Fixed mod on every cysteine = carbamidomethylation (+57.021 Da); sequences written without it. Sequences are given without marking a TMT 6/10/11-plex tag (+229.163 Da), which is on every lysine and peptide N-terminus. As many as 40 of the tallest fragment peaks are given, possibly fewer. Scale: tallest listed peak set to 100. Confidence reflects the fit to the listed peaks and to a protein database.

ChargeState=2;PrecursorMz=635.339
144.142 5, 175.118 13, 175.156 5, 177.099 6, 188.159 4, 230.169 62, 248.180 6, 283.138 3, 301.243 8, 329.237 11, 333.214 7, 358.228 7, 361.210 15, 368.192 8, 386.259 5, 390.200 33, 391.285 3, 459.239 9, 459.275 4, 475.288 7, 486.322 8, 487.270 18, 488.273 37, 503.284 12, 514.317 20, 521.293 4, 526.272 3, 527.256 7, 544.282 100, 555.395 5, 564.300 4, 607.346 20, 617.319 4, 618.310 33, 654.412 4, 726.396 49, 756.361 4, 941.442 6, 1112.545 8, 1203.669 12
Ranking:
1) VGQPDPANSR - 98%
Modified residues: only the fixed ones
Formula: C50[13C]4H89N16[15N]O18
Calculated monoisotopic mass: 1268.6676 Da
Bonds covered: 5 of 9
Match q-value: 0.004
Cleavage: one end was not made by the enzyme
Stretches of unproven order: P4-D5, P6-S9
Matched peaks: 175.12 is y1, 544.28 is y5, 756.36 is y7, 941.44 is y9, 329.24 is b1, 386.26 is b2, 514.32 is b3, 726.40 is b5, 526.27 is y5-H2O, 527.26 is y5-NH3, 301.24 is a1, 486.32 is a3, 283.14 is internal GQP, 230.17 is whole tag

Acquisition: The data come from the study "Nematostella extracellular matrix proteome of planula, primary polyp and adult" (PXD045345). Sample organism: Nematostella vectensis. Experimental condition: material: decellularized mesoglea (extracellular matrix). Protease: trypsin. The measurements were made on Q Exactive.